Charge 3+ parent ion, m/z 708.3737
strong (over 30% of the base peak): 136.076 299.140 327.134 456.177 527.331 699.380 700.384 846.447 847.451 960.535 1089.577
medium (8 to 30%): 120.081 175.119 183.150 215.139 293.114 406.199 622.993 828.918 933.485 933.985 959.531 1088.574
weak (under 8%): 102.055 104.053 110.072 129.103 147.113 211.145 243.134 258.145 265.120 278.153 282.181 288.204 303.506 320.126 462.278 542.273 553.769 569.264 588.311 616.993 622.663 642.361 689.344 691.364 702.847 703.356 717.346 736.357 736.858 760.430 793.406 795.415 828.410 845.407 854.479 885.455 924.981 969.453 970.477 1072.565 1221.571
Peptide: SGLPIALHLDHGSTFDIAMK (confidence 0.90)
Elemental formula: C95H151N25O28S; Error: +5.3 ppm; Intensity explained: 18%; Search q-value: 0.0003; From protein: Class II fructose-1,6-bisphosphate aldolase (fba, A0ABT6TRJ3); Protein positions: 73-92; Precursor neutral mass: 2122.099 Da
Marked peaks:
| m/z | ion |
|---|---|
| 700.38 | b14(2+) |
| 933.99 | y17(2+)+i |
| 120.08 | imm. F |
| 828.92 | y15(2+)+i |
| 933.49 | y17(2+) |
| 828.41 | y15(2+) |
| 147.11 | y1 |
| 622.66 | y17(3+) |
| 736.86 | y13(2+)+i |
| 110.07 | imm. H |
| 129.10 | y1-18 |
| 258.15 | b3 |
| 104.05 | imm. M |
| 278.15 | y2 |
| 553.77 | y10(2+) |
| 924.98 | y17-17(2+) |
| 691.36 | b14-18(2+) |
| 462.28 | y4 |
| 1221.57 | y11 |
| 736.36 | y13(2+) |
Another precursor seems to contribute: YYELFGDPAALR (2+), giving y1 175.12, y2 288.20, b2 327.13, b3 456.18, y5 527.33, b4 569.26, y6 642.36, y7 699.38, y8 846.45, y9 959.53, y10 1088.57

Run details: In terms of species, the sample is from Cohnella sp. Sample conditions: strain: 56 VKM B-36720; genome: JAZDQE000000000; material: culture supernatant (secretome); extract: in-gel tryptic digest. Digestion protease: trypsin. Fragmentation: HCD; instrument: Q Exactive HF.